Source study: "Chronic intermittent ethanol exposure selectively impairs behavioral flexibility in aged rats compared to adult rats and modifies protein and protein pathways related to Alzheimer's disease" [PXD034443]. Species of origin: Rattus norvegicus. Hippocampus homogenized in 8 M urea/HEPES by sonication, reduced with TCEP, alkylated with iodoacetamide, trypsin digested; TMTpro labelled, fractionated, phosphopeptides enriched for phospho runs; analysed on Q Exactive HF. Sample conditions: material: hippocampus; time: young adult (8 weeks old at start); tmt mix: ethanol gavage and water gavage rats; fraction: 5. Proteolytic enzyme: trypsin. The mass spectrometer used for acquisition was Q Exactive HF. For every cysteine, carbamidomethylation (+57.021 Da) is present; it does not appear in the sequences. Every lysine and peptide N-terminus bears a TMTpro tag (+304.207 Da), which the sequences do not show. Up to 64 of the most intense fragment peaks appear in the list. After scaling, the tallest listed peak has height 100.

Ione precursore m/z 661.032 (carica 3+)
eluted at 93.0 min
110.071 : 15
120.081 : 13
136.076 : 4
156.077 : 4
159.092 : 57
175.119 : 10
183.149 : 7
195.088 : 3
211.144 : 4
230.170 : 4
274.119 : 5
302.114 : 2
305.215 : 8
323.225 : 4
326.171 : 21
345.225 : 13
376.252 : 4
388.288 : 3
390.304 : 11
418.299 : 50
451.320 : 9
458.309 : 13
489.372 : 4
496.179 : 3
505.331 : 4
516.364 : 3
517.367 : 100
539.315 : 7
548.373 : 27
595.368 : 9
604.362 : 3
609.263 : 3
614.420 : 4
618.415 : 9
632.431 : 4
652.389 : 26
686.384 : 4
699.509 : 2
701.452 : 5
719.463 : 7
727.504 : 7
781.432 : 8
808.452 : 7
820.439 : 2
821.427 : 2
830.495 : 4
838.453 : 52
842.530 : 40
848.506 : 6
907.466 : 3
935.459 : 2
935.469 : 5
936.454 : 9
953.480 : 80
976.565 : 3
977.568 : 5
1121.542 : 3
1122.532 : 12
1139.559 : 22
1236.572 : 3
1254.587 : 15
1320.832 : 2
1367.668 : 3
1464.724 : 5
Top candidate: IVPLDWN(+0.98)GEGHIGLR (confident)
Formula: C84[13C]7H142N22[15N]2O25
Monoisotopic mass: 1980.0754 Da
Matched intensity: 80%
Source protein: Contactin associated protein 2 (Cntnap2, A0A8I6GH02)
Location: 161-175
Species: Rattus norvegicus
Peak annotations:
* 517.37 = b2
* 953.48 = y9
* 159.09 = immonium W
* 838.45 = y8
* 418.30 = b1
* 842.53 = b5
* 652.39 = y6
* 1139.56 = y10
* 326.17 = int. PLD
* 110.07 = immonium H
* 1254.59 = y11
* 345.23 = y3
* 458.31 = y4
* 1122.53 = y10-NH3
* 390.30 = a1
* 175.12 = y1
* 595.37 = y5
* 936.45 = y9-NH3
* 781.43 = y7
* 305.22 = cleaved tag
* 183.15 = int. PL-CO
* 727.50 = b4
* 1464.72 = y13
* 274.12 = int. DW-CO
* 935.47 = y9-H2O
* 489.37 = a2
* 614.42 = b3
* 211.14 = int. PL
* 1367.67 = y12
* 1121.54 = y10-H2O
* 1236.57 = y11-H2O
* 195.09 = int. GH
* 302.11 = int. DW
* 699.51 = a4
* 821.43 = y8-NH3
* 820.44 = y8-H2O